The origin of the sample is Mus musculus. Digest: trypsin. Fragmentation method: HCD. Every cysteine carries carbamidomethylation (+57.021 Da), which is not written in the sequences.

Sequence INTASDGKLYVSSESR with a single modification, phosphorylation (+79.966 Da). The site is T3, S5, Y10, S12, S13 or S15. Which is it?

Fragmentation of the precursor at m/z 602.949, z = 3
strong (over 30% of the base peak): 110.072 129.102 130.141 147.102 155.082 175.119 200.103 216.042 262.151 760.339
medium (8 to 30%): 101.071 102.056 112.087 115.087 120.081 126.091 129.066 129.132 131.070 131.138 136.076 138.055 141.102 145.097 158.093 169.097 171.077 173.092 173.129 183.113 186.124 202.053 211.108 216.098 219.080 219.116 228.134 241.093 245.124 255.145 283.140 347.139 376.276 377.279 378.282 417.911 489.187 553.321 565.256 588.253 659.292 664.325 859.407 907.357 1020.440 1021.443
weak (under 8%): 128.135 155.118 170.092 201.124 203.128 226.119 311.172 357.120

The ions y5 at 565.256 and y6 at 664.325 fit Y10 and not S12. Placement on Y10 fits y5 at 565.256 and y6 at 664.325; placement on S13 does not. It is Y10, and not S5, that fits y7 at 907.357 and y8 at 1020.440. So it is Y10: INTASDGKLY(ph)VSSESR.

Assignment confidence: secure
Peaks accounted for: 102.06 -> immonium E; 112.09 -> immonium R-17; 136.08 -> immonium Y; 158.09 -> y1-17; 175.12 -> y1; 211.11 -> b2-17; 216.04 -> immonium Y(ph); 228.13 -> b2; 245.12 -> y2-17; 262.15 -> y2; 311.17 -> b3-18; 565.26 -> y5; 664.33 -> y6; 907.36 -> y7; 1020.44 -> y8; 1021.44 -> y8 13C